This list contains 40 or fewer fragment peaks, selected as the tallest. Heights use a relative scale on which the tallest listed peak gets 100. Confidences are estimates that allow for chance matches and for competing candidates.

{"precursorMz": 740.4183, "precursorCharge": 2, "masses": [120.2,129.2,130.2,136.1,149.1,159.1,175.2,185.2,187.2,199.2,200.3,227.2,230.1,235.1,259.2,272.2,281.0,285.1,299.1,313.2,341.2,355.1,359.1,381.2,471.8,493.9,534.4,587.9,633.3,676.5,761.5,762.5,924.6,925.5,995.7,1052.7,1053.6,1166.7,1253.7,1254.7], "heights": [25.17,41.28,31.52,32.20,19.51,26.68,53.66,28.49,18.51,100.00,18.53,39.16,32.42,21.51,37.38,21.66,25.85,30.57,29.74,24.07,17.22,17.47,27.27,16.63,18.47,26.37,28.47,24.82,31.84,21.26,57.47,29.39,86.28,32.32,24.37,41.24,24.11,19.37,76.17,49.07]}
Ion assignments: y1 +R 175.2, y4 +FLV 534.4, y5 +V 633.3, y7 +GA 761.5, y7^2 381.2, y8 +Y 924.6, y9 +A 995.7, y10 +G 1052.7, y11 +N 1166.7, y12 +S 1253.7, b2 +LI 227.2, a2 199.2, imm. F 120.2, imm. Y 136.1, y7 isotope 762.5, y8 isotope 925.5, y10 isotope 1053.6, y12 isotope 1254.7
Top candidate: LISNGAYGAVFLVR (99%)
Molecular formula: C69H110N18O18
Monoisotopic mass: 1478.8245 Da
Explained intensity: 58%
Backbone bonds with an ion: 9 of 13
Protein match: non-specific serine/threonine protein kinase (Mast2, A0A8I5ZMP0)
Organism: Rattus norvegicus
Precursor neutral mass: 1478.822 Da
Residues the ladder does not order: G8-A9, F11-V13

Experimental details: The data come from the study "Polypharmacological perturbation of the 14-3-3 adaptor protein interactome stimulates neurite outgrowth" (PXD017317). organism=Rattus norvegicus. Conditions of this sample: material: cortical neuron lysate; time: 7 days in vitro; extract: GST-14-3-3 epsilon pull-down. Digested with trypsin. Data were collected on Orbitrap Fusion. Expect fragment mass errors of up to 0.5 m/z.